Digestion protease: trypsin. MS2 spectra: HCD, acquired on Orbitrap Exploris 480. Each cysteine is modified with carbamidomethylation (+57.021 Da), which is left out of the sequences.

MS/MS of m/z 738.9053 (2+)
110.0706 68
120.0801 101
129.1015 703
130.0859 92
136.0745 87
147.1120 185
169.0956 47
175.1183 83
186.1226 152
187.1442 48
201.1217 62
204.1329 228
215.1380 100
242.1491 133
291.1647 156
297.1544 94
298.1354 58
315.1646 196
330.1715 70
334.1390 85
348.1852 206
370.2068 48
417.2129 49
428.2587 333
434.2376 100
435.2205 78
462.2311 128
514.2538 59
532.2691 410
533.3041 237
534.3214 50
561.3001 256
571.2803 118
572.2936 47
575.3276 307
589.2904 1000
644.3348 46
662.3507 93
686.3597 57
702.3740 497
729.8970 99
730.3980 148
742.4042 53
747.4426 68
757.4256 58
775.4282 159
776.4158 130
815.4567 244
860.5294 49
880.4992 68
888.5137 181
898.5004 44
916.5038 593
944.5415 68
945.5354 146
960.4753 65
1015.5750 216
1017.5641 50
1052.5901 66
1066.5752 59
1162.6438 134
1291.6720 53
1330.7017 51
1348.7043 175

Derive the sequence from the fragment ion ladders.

The precursor m/z of 738.9053 at charge 2+ translates to a neutral mass of 1475.796 Da.

y series, reading in from the C-terminus, initial value water plus a proton (19.018):
y1 147.1120: +128.0942 = K
y2 204.1329: +57.0209 = G
y3 291.1647: +87.0318 = S
y4 348.1852: +57.0205 = G
y5 435.2205: +87.0353 = S
y6 532.2691: +97.0486 = P
y7 589.2904: +57.0213 = G
y8 702.3740: +113.0836 = L/I
y9 815.4567: +113.0827 = L/I
y10 916.5038: +101.0471 = T
y11 1015.5750: +99.0712 = V
y12 1162.6438: +147.0688 = F
y13 1291.6720: +129.0282 = E
y14 1348.7043: +57.0323 = G
The whole peptide (MH+) lies 128.10 above the last y ion, matching K

For the b series, read from the N-terminus and start from a proton (1.007):
b2 186.1226: +185.1153 = possibly G + K
b3 315.1646: +129.0420 = E
b4 462.2311: +147.0665 = F
b5 561.3001: +99.0690 = V
b6 662.3507: +101.0506 = T
b7 775.4282: +113.0775 = L/I
b8 888.5137: +113.0855 = L/I
b9 945.5354: +57.0217 = G
b ion 1330.7017: +385.1663 = an unresolved gap
Last b ion to MH+ minus water: 128.09 = K

The peptide assignment is KGEFVTLLGPSGSGK, for which the calculated mass is 1475.798 Da. These steps cannot tell L from I.

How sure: almost certain
Peak annotations: {"120.0801": "immonium F", "129.1015": "y1-H2O", "130.0859": "y1-NH3", "147.1120": "y1", "169.0956": "b2-NH3", "186.1226": "b2", "187.1442": "internal TL-CO", "201.1217": "internal VT", "204.1329": "y2", "215.1380": "internal TL", "291.1647": "y3", "297.1544": "b3-H2O", "298.1354": "b3-NH3", "315.1646": "b3", "330.1715": "y4-H2O", "334.1390": "internal GEF", "348.1852": "y4", "434.2376": "a4", "435.2205": "y5", "462.2311": "b4", "514.2538": "y6-H2O", "532.2691": "y6", "533.3041": "a5", "561.3001": "b5", "571.2803": "y7-H2O", "589.2904": "y7", "644.3348": "b6-H2O", "662.3507": "b6", "702.3740": "y8", "729.8970": "precursor-H2O++", "730.3980": "precursor-H2O++ iso1", "757.4256": "b7-H2O", "775.4282": "b7", "815.4567": "y9", "888.5137": "b8", "898.5004": "y10-H2O", "916.5038": "y10", "945.5354": "b9", "1015.5750": "y11", "1162.6438": "y12", "1291.6720": "y13", "1330.7017": "b14", "1348.7043": "y14"}